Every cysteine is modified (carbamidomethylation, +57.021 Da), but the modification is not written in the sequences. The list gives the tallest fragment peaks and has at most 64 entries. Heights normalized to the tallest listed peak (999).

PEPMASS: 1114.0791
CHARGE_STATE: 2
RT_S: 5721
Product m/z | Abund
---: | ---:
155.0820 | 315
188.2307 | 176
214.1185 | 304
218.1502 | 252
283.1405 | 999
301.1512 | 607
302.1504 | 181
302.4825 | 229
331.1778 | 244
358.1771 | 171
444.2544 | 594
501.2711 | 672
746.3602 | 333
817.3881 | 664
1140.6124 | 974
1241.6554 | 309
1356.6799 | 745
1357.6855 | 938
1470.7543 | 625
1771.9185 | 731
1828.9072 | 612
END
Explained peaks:
y2: 218.15
y5: 501.27
y7: 746.36
y8: 817.39
y11: 1140.61
y12: 1241.66
y13: 1356.68
b2: 214.12
b3: 301.15
b3-18: 283.14
int GP: 155.08
int PGF: 302.15
y13+i: 1357.69
Matches: {"VNSVGPGFIDTPLLANMGPEAK": 0.90}
Mods: none; Calculated monoisotopic mass: 2226.1355 Da; Cleavages seen: 9 of 21; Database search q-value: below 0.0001; Neutral mass: 2226.144 Da

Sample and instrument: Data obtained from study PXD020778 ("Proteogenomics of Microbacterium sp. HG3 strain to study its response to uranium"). The analysed material came from Microbacterium sp. Recorded for this sample: strain: HG3. Proteolysis was carried out with trypsin. Spectra from Q Exactive HF.